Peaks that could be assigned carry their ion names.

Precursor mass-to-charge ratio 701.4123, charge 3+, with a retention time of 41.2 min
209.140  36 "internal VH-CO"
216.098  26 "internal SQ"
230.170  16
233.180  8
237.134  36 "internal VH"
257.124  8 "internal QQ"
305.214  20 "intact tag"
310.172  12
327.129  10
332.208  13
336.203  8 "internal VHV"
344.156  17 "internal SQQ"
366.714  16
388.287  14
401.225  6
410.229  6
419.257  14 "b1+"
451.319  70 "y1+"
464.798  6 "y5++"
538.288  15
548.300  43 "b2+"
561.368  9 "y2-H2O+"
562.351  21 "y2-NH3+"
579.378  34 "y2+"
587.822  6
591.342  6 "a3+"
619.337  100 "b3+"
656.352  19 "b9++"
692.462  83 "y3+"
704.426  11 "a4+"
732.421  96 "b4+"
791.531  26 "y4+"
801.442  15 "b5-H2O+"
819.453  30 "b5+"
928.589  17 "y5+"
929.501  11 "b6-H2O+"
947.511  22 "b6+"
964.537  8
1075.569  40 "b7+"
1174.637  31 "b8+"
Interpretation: [TMTpro]-NEAISQQVHVLQK[TMTpro]
Assignment confidence: 0.99
Could also be: nothing close
Modifications: a TMTpro tag on the N-terminus and a TMTpro tag on K13 | Molecular formula: C80[13C]14H158N22[15N]4O27 | Calculated monoisotopic mass: 2101.2141 Da | Intensity explained: 87% | Protein: Ectopic P-granules 5 autophagy tethering factor (Epg5, A0A0G2JZ84) | Position in protein: 1606-1618 | Precursor neutral mass: 2101.215 Da

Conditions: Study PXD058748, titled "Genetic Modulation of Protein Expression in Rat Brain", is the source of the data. The material is from Rattus norvegicus. Recorded for this sample: material: whole brain. Digestion was done with trypsin. Peptides were fragmented with HCD and the spectra were recorded on Orbitrap Fusion.